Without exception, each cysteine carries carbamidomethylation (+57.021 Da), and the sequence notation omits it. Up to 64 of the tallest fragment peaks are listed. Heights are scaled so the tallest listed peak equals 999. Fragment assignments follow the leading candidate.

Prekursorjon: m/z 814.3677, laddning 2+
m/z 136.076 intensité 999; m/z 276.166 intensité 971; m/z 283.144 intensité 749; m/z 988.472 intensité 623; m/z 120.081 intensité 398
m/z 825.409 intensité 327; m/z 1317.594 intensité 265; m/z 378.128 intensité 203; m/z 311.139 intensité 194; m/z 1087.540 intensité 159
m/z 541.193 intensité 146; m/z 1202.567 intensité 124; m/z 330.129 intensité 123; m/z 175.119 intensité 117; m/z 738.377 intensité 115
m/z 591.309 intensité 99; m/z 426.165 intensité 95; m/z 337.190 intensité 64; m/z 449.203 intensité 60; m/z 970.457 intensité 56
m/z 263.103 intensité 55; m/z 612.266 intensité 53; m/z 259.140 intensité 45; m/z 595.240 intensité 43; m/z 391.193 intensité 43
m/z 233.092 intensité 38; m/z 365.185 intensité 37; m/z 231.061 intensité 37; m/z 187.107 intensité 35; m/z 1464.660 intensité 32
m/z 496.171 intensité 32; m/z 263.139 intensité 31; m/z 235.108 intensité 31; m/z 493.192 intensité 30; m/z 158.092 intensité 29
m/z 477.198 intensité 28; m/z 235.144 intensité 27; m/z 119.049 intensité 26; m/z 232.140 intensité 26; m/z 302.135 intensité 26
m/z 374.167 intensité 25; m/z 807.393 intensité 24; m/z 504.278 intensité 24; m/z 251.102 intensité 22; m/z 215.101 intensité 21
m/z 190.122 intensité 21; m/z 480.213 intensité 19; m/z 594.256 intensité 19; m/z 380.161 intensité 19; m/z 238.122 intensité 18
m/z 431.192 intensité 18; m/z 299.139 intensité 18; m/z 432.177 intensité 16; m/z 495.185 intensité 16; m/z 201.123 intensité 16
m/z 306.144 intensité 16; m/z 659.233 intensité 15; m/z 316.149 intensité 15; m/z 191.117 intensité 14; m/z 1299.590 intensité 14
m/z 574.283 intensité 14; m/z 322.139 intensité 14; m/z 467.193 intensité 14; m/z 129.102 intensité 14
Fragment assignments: imm F (120.081); imm Y (136.076); y1-NH3 (158.092); y1 (175.119); internal-DV-CO (187.107); internal-SL (201.123); internal-DV (215.101); internal-DD (231.061); internal-YS-H2O (233.092); internal-SF (235.108); internal-VY-CO (235.144); internal-YS (251.102); y2-NH3 (259.140); internal-FD (263.103); internal-VY (263.139); y2 (276.166); a2 (283.144); b2 (311.139); internal-SLD (316.149); internal-SFS (322.139); internal-DDV (330.129); y3-NH3 (374.167); internal-FDD (378.128); y3 (391.193); b3 (426.165); internal-FDDV (477.198); internal-DDVY (493.192); y4 (504.278); b4 (541.193); y5-NH3 (574.283); y5 (591.309); y6 (738.377); y7-H2O (807.393); y7 (825.409); y8-H2O (970.457); y8 (988.472); y9 (1087.540); y10 (1202.567); y11-H2O (1299.590); y11 (1317.594); y12 (1464.660)
Ranked matches:
1) YFDDVYSFSLDTR [0.99]
PTMs: none
Monoisotopic mass: 1626.7202 Da
Mass error: +0.4 ppm
Observed mass: 1626.721 Da

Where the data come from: Organisms in this study: Spodoptera frugiperda and Trichoplusia ni. Sample details: strain: Sf21; material: cells; extract: tryptic peptides, high pH reversed-phase prefractionated; method: MaxQuant Andromeda peak list, HCD FTMS. Digested with trypsin. The software merged each recognised isotope cluster into one peak at charge 1.